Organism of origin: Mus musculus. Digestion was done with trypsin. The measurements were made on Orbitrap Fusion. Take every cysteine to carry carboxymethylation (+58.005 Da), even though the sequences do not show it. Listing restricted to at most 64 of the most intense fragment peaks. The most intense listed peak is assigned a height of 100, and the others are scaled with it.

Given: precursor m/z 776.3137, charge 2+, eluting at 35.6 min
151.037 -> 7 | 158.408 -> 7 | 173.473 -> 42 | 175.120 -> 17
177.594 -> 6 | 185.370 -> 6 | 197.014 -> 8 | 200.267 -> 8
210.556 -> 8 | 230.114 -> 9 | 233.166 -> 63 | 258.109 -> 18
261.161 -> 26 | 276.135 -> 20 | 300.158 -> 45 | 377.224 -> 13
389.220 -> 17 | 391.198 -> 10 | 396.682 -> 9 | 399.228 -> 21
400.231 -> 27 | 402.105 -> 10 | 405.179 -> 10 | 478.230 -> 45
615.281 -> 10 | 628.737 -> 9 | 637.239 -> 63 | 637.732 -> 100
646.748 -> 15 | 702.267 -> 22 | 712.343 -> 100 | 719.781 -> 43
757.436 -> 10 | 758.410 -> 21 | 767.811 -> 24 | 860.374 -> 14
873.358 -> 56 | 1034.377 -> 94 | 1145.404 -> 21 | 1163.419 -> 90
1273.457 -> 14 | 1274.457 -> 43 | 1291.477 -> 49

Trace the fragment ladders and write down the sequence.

Precursor neutral mass is 1550.613 Da (m/z 776.3137, charge state 2+).

Beginning at water plus a proton (19.018), read the y ions from the C-terminus:
y1 175.120: +156.102 = R
y3 391.198: +216.078 = a gap, perhaps D + T, or E + S
y4 478.230: +87.032 = S
y5 615.281: +137.051 = H
y6 712.343: +97.062 = P
y7 873.358: +161.015 = C(+58.01)
y8 1034.377: +161.019 = C(+58.01)
y9 1163.419: +129.042 = E
y10 1291.477: +128.058 = Q
Between the last y ion and the whole peptide (MH+): 260.14 = a gap, perhaps F + L/I

Series: b; read from: N-terminus; start: a proton (1.007):
b2 261.161: +260.154 = a gap, perhaps F + L/I
b3 389.220: +128.059 = Q

These steps get as far as [260.154]QECCPHS[216.078]R, leaving the gaps open.

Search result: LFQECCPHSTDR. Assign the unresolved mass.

Gap 260.154 -> LF (260.152)
Gap 216.078 -> TD (216.075)
Total: 1550.613 Da calculated, 1550.613 Da from the precursor.

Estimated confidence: secure
Interpreted peaks:
- y_1, 175.120
- y_3, 391.198
- y_4, 478.230
- y_5, 615.281
- y_6, 712.343
- y_7, 873.358
- y_8, 1034.377
- y_9, 1163.419
- y_10, 1291.477
- y_11++, 719.781
- b_2, 261.161
- b_3, 389.220
- y_9-H2O, 1145.404
- y_10-H2O, 1273.457
- y_10-NH3, 1274.457
- y_10-H2O++, 637.239
- y_10-NH3++, 637.732
- a_2, 233.166
- prec-NH3++, 767.811
- int QE-CO, 230.114
- int QE, 258.109
- int FQ, 276.135
- int FQE, 405.179